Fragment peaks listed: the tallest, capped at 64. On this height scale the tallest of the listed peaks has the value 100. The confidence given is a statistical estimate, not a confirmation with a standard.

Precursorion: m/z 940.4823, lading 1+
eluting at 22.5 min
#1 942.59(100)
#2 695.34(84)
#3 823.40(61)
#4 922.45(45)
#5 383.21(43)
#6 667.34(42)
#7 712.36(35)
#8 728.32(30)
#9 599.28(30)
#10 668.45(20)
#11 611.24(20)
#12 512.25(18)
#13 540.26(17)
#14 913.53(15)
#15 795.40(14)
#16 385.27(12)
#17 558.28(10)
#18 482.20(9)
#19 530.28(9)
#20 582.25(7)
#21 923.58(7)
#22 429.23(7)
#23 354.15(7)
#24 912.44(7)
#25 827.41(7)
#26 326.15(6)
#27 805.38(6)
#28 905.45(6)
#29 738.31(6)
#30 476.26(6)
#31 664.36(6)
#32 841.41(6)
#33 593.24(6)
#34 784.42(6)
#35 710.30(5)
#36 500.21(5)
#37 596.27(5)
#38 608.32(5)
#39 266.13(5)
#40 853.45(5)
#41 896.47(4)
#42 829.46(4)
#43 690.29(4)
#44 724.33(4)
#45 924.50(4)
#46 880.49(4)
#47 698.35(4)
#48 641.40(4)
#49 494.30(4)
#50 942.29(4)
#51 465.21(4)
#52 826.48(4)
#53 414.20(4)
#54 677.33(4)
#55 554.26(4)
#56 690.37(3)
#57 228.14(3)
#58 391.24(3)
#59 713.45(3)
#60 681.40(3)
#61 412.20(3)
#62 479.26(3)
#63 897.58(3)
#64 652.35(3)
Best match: LVESEHQV - 99%
Calculated mass: 939.4662 Da | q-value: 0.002 | Protein: Tyrosine-protein kinase JAK1 (JAK1, P23458) | Location: 1010-1017 | Residues whose order the peaks leave open: L1-V2
Peak annotations: 228.14: y_2-H2O, 354.15: int SEH, 383.21: y_3, 429.23: b_4, 482.20: int SEHQ, 512.25: y_4, 530.28: a_5, 540.26: b_5-H2O, 558.28: b_5, 582.25: y_5-NH3, 599.28: y_5, 667.34: a_6, 677.33: b_6-H2O, 695.34: b_6, 728.32: y_6, 795.40: a_7, 805.38: b_7-H2O, 823.40: b_7

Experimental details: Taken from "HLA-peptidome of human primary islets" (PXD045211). The analysed material came from Homo sapiens. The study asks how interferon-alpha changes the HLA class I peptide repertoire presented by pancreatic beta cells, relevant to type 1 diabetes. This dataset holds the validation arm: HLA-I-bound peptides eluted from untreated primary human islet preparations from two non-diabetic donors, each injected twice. Recorded for this sample: material: pancreatic islets; clinical group: non-diabetic donor; treatment: none (untreated); extract: HLA class I-bound peptides (W6/32 immunoprecipitation). Proteolytic digestion was not part of the sample preparation. The instrument in this experiment was timsTOF SCP.